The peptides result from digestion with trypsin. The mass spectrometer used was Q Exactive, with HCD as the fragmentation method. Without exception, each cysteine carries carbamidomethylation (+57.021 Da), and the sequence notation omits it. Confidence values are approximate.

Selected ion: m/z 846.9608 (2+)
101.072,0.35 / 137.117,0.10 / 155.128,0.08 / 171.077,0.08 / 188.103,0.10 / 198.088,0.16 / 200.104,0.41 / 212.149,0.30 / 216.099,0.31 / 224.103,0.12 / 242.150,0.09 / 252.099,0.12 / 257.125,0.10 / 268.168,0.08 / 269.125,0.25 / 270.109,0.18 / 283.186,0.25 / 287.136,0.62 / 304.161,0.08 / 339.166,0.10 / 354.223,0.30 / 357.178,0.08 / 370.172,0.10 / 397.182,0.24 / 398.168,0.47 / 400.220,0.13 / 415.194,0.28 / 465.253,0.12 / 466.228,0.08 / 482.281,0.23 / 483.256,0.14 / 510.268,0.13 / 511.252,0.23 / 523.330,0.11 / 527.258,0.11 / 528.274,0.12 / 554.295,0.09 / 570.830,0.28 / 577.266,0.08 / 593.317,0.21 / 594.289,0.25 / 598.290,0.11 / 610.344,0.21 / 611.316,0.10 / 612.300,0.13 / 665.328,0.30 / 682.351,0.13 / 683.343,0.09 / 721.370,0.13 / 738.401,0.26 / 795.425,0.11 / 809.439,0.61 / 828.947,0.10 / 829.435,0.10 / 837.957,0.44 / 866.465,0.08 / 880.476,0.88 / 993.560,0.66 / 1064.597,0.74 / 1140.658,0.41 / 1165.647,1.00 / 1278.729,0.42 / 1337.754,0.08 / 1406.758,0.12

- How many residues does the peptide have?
  17 amino acid residues.

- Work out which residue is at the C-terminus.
  Lysine, i.e. K.

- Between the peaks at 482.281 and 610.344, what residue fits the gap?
  A difference of 128.063 is observed; it matches glutamine (Q), residue mass 128.059.

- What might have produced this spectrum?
  QSAQLTALAAQQQAAGK[Label:13C(6)15N(2)], 0.99

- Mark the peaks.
  101.072 [a1] | 137.117 [y1-H2O] | 155.128 [y1] | 188.103 [a2] | 198.088 [b2-H2O] | 200.104 [int AQ] | 212.149 [y2] | 216.099 [b2] | 242.150 [int QL] | 257.125 [int QQ] | 269.125 [b3-H2O] | 270.109 [b3-NH3] | 283.186 [y3] | 287.136 [b3] | 354.223 [y4] | 397.182 [b4-H2O] | 398.168 [b4-NH3] | 400.220 [int SAQL] | 415.194 [b4] | 465.253 [y5-NH3] | 482.281 [y5] | 510.268 [b5-H2O] | 511.252 [b5-NH3] | 528.274 [b5] | 593.317 [y6-NH3] | 610.344 [y6] | 611.316 [b6-H2O] | 612.300 [b6-NH3] | 682.351 [b7-H2O] | 683.343 [b7-NH3] | 721.370 [y7-NH3] | 738.401 [y7] | 809.439 [y8] | 837.957 [precursor-H2O 2+] | 880.476 [y9] | 993.560 [y10] | 1064.597 [y11] | 1165.647 [y12] | 1278.729 [y13]

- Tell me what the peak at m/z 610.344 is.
  m/z 610.344 is labelled y6, which refers to the last 6 residues (QQAAGK), charge 1+.